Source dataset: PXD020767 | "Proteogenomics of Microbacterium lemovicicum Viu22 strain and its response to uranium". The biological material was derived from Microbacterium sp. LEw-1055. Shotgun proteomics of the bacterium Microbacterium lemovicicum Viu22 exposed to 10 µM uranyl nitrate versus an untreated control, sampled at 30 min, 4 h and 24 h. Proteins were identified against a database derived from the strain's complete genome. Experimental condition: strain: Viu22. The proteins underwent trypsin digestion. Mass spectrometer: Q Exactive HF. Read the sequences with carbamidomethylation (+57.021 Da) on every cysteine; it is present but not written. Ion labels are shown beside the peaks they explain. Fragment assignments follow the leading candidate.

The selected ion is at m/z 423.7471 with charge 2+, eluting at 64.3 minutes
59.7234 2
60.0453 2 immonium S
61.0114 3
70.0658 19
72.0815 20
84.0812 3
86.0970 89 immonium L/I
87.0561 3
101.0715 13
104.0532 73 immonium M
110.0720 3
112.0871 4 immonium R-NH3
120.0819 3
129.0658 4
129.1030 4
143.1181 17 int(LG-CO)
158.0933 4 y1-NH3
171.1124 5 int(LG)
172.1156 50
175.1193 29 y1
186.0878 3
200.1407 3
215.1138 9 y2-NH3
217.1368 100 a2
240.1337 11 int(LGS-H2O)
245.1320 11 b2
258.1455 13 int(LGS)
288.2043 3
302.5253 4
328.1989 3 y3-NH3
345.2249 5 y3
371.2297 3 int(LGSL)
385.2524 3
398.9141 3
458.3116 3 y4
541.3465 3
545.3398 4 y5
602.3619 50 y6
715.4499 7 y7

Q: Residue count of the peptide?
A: The peptide is 8 residues long.

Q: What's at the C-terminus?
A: Arginine, R.

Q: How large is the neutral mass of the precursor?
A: Neutral mass = 2 × (m/z − 1.00728) = 845.480 Da.

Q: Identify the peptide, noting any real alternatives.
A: MLGSLLGR
Est. probability: 99%
Also possible: nothing close